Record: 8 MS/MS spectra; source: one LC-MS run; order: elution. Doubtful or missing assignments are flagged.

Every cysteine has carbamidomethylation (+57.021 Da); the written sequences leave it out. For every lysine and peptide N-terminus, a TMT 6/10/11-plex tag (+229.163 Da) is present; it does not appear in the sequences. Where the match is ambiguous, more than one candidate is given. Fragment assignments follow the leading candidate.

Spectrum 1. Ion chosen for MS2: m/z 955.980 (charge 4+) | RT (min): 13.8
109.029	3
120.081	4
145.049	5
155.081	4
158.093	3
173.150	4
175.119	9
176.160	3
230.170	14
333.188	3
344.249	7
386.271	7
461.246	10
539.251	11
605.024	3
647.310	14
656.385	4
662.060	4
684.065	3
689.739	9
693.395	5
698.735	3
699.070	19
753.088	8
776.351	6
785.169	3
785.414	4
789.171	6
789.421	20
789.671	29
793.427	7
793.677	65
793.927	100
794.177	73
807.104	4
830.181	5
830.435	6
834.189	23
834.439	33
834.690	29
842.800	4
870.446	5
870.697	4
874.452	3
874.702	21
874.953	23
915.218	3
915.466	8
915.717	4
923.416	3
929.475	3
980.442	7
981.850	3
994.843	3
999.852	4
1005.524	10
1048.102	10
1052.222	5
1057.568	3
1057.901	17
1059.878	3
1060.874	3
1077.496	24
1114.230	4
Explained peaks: no ion series assigned
Putative IDs: no reliable match

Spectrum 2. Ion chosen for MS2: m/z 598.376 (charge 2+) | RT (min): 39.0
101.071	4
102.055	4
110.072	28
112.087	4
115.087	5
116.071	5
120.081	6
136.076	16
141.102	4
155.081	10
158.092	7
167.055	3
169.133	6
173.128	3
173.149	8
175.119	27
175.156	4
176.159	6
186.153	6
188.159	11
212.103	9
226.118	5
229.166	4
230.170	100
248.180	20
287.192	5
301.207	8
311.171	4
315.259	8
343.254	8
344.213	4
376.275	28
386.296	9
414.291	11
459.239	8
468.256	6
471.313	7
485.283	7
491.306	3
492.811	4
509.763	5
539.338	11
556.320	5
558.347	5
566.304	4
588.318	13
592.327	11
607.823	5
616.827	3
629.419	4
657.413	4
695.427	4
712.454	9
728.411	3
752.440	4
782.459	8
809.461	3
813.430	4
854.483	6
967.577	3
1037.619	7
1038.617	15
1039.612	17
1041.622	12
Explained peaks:
* 376.28 = y1
* 539.34 = y2
* 695.43 = y4
* 558.35 = b4
* 657.41 = b5
* 629.42 = a5
* 136.08 = Imm-Y
* 230.17 = cleaved tag
Putative IDs:
1) TIGGVYK, medium

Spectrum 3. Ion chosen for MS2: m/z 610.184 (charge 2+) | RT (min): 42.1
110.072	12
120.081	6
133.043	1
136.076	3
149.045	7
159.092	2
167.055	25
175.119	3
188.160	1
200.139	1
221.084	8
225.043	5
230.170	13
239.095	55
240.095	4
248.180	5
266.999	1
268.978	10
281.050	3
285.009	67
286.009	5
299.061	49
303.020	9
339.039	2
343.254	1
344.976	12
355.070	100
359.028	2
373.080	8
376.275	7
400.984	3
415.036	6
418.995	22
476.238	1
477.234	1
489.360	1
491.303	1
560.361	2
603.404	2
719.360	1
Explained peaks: no ion series assigned
Putative IDs: no reliable match

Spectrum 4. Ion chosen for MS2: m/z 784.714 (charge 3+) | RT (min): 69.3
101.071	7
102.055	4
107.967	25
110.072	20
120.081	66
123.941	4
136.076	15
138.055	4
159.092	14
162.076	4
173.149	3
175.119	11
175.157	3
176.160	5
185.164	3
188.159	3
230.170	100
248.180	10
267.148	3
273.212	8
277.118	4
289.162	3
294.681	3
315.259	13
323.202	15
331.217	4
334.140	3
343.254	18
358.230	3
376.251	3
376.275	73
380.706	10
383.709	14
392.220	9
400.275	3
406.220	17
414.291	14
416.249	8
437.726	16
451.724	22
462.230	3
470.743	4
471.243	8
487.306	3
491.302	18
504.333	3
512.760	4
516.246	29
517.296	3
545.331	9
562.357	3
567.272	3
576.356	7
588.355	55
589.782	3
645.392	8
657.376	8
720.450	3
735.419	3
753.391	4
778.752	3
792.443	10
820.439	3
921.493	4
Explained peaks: no ion series assigned
Putative IDs: not identified

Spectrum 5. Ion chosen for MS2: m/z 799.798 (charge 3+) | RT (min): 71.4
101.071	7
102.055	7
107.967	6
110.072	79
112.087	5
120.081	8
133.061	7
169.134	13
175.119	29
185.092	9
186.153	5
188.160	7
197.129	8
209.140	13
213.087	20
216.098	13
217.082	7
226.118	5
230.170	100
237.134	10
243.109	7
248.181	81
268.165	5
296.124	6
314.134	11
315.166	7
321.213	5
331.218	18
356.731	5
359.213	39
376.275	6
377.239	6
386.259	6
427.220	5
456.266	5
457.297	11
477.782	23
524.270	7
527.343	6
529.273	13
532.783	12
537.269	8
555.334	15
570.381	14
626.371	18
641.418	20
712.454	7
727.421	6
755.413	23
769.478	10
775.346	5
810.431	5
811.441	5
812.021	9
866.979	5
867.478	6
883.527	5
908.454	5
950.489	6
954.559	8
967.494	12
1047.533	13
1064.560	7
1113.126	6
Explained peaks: no ion series assigned
Putative IDs: unassigned

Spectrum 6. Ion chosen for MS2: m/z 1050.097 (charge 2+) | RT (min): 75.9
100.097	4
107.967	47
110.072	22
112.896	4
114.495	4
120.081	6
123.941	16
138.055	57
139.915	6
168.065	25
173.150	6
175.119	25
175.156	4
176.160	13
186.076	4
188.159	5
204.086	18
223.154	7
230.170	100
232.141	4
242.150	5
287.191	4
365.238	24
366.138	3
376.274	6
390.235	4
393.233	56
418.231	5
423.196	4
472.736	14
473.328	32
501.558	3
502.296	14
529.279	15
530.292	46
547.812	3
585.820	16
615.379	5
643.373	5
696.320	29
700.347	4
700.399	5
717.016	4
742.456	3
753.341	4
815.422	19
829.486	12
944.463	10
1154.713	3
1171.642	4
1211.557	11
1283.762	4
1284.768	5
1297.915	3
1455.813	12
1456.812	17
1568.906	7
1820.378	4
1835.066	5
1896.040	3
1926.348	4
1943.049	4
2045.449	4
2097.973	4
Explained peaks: no ion series assigned
Putative IDs: no reliable match

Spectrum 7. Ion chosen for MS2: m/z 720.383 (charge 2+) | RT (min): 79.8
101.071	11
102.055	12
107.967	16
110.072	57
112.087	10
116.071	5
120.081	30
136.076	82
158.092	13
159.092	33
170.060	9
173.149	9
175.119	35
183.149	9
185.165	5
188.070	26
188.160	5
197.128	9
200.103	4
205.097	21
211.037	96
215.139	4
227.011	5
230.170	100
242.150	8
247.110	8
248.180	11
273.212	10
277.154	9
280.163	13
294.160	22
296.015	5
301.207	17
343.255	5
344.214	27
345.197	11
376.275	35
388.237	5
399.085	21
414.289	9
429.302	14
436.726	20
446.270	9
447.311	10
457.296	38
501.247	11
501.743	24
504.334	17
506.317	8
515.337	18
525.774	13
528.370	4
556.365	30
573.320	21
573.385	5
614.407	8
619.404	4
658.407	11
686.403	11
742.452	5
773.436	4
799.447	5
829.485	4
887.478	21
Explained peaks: no ion series assigned
Putative IDs: no confident match

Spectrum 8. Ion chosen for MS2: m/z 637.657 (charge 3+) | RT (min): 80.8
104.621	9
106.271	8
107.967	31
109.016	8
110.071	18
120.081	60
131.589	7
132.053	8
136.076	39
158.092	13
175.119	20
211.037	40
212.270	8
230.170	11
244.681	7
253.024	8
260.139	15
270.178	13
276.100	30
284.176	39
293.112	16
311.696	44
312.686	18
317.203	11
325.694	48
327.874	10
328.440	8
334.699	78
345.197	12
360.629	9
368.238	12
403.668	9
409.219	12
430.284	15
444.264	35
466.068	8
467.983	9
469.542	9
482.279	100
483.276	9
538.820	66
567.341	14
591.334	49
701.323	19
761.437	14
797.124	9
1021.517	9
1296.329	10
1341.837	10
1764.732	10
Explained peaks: no ion series assigned
Putative IDs: unknown

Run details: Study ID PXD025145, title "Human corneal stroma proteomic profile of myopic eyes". The analysed material came from Homo sapiens. Sample conditions: run type: fraction series; material: corneal stroma tissue (surgical lenticule); clinical group: myopia; tmt channels: low myopia (3 pools) and high myopia (3 pools); fraction: fraction 11. The proteins underwent trypsin digestion. The spectra come from Q Exactive, and fragmentation was by HCD.